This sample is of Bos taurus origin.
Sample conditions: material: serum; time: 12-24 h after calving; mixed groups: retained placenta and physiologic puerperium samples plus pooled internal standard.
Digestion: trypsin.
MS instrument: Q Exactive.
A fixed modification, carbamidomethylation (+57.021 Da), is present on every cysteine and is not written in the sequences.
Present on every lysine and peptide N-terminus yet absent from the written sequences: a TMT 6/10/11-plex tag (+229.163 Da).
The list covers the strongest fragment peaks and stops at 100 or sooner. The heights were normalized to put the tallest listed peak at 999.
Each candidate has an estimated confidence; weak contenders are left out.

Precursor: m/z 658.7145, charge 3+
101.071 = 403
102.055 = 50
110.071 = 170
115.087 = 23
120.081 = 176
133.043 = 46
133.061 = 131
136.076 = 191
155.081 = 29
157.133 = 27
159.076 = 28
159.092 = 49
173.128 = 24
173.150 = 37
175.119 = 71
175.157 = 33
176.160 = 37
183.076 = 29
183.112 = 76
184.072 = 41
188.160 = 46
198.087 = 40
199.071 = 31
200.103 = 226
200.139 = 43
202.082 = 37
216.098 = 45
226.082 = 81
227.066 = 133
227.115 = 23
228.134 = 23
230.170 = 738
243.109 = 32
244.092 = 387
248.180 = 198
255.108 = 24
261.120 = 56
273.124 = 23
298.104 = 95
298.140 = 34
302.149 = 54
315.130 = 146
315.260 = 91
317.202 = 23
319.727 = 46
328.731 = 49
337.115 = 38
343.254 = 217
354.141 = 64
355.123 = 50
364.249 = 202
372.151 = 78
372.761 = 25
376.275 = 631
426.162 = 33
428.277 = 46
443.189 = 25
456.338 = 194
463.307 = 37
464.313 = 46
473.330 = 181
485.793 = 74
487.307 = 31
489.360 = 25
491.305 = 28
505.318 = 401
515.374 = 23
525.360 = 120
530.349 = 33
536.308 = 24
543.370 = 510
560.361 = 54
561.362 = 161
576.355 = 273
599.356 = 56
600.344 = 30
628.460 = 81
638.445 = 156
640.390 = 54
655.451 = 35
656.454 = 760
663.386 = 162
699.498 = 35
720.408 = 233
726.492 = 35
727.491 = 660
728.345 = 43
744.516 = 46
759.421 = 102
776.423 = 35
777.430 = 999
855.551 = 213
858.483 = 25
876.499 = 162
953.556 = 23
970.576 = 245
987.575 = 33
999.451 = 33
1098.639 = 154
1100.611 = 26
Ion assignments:
- 777.430: y6
- 656.454: b4
- 230.170: cleaved tag
- 727.491: b5
- 376.275: y1
- 543.370: b3
- 101.071: imm Q
- 505.318: y2
- 244.092: internal-QD
- 576.355: y3
- 970.576: b7
- 720.408: y5
- 200.103: internal-AQ
- 343.254: b1
- 855.551: b6
- 456.338: b2
- 663.386: y4
- 876.499: y7
- 638.445: b4-18
- 1098.639: b8
- 315.130: internal-AQD
- 525.360: b3-18
- 759.421: y6-18
- 315.260: a1
- 628.460: a4
- 372.151: internal-QDQ
- 102.055: imm E
- 216.098: internal-GSA
- 200.139: internal-QV-28
- 184.072: internal-GGS-18
- 198.087: internal-GSA-18
- 202.082: internal-GGS
- 699.498: a5
- 487.307: y2-18
- 159.076: internal-SA
- 858.483: y7-18
- 443.189: internal-AQDQ
- 953.556: b7-17
- 228.134: internal-QV
- 515.374: a3
Peptide matches:
1. ILSLAQDQVGGSAEK (very high)
Mods: only the fixed ones | Calculated mass: 1973.1199 Da | Backbone bonds with an ion: 14 of 14 | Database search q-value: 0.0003 | Order taken from the database: none